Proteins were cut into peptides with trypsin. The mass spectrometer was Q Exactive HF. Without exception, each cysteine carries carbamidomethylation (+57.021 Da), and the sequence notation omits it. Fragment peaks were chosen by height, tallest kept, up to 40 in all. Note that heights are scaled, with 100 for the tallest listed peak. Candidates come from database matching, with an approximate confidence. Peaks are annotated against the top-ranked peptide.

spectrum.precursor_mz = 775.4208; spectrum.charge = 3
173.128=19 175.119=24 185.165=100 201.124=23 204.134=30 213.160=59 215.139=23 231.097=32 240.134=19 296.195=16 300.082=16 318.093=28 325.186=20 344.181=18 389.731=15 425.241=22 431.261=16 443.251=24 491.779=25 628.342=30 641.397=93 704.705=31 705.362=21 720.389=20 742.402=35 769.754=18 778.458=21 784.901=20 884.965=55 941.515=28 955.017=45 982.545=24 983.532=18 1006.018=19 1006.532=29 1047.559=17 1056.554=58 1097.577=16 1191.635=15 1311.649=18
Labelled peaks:
  204.134 y2 +GK
  431.261 y4 +NI
  641.397 y6 +PL
  778.458 y7 +H
  389.731 y7++
  982.545 y9 +GF
  491.779 y9++
  1097.577 y10 +D
  1311.649 y12 +DV
  720.389 y13++ +K
  784.901 y14++ +E
  884.965 y16++ +SL
  941.515 y17++ +I
  1006.018 y18++ +E
  1056.554 y19++ +T
  704.705 y19+++
  742.402 y20+++ +L
  213.160 b2 +VL
  443.251 b4 +TE
  1047.559 y19-H2O++
  296.195 b3-H2O
  425.241 b4-H2O
  185.165 a2
  769.754 precursor-NH3+++
  173.128 IS-CO internal
  201.124 IS internal
  215.139 LT internal
  231.097 TE internal
  325.186 PLN internal
  344.181 LTE internal
Rank 1: VLTEISLEKDVDGFHPLNIGK
ID confidence: confident, 99%
Modified residues: none | Chemical formula: C105H170N26O33 | Precursor mass error: -0.8 ppm | Bond coverage: 14 of 20 | Precursor neutral mass: 2323.241 Da